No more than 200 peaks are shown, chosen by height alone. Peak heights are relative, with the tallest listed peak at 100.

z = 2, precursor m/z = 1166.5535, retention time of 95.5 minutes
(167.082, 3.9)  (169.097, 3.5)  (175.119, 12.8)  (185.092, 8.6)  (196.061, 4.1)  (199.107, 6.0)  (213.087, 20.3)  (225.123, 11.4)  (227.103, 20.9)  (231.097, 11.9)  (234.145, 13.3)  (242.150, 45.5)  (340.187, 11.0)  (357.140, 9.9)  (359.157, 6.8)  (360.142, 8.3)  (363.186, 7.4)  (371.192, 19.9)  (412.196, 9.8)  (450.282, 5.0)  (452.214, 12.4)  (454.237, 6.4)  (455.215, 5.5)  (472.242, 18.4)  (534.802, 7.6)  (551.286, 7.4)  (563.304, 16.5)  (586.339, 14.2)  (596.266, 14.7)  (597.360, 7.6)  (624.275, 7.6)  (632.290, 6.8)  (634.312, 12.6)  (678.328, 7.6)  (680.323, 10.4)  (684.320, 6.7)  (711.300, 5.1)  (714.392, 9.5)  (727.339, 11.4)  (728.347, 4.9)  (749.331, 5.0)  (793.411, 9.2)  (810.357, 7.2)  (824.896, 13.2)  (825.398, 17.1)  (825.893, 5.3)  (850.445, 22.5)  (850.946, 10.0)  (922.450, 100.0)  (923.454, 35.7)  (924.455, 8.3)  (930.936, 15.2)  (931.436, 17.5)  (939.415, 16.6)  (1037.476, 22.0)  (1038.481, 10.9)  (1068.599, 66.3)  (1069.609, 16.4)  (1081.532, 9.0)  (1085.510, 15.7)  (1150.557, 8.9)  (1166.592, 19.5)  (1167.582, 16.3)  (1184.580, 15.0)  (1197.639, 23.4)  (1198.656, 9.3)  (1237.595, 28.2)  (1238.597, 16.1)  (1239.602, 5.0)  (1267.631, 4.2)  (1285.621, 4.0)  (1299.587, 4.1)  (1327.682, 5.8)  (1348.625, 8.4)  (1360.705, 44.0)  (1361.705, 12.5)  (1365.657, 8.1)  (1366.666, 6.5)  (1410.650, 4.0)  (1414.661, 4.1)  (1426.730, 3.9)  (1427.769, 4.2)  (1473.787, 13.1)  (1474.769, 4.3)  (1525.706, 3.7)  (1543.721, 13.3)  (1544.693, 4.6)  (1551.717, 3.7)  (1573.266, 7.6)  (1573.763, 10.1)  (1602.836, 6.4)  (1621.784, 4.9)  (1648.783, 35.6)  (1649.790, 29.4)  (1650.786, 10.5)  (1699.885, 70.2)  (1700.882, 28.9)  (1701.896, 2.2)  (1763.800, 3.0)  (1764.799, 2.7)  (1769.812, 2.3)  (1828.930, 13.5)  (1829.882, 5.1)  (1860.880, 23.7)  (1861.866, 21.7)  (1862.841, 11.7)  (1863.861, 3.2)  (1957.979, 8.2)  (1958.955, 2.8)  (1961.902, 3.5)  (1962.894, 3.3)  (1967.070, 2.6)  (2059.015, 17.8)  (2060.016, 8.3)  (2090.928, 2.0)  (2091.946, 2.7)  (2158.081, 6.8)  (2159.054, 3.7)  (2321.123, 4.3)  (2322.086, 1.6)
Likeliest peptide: LQETPDPWQSLDPFDSLESK [0.99]
Error: +0.8 ppm | Matched intensity: 43% | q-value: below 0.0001 | From protein: Condensin-2 complex subunit H2 (Ncaph2, Q8BSP2) | Order taken from the database: L1-Q2, S16-L17, S19-K20
Fragment ions: b2-NH3 = 225.12 | y2 = 234.15 | b2 = 242.15 | internal QET = 359.16 | y3 = 363.19 | b3 = 371.19 | internal PWQ = 412.20 | b4-NH3 = 455.22 | b4 = 472.24 | b5-H2O = 551.29 | y5 = 563.30 | internal PDPWQ = 624.28 | y6 = 678.33 | b6 = 684.32 | internal PWQSLD = 727.34 | internal PWQSLD isotope = 728.35 | y14++ = 824.90 | y7 = 825.40 | y8 = 922.45 | y8 isotope = 923.45 | y8 2nd isotope = 924.46 | y16++ = 930.94 | y16++ isotope = 931.44 | y9 = 1037.48 | y9 isotope = 1038.48 | y10 = 1150.56 | y11 = 1237.60 | y11 isotope = 1238.60 | y11 2nd isotope = 1239.60 | y12-NH3 = 1348.63 | y12 = 1365.66 | y12 isotope = 1366.67 | b12 = 1410.65 | y13 = 1551.72 | y14 = 1648.78 | y14 isotope = 1649.79 | y14 2nd isotope = 1650.79 | y15 = 1763.80 | y15 isotope = 1764.80 | b15 = 1769.81 | y16 = 1860.88 | y17 = 1961.90 | y17 isotope = 1962.89 | y18 = 2090.93 | y18 isotope = 2091.95

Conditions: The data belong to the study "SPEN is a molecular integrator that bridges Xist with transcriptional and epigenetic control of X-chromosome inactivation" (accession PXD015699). Taxon: Mus musculus. The sample: material: nuclear extract; extract: GFP-trap immunoprecipitate. enzyme=trypsin. The instrument in this experiment was Q Exactive HF-X; ions were fragmented by HCD.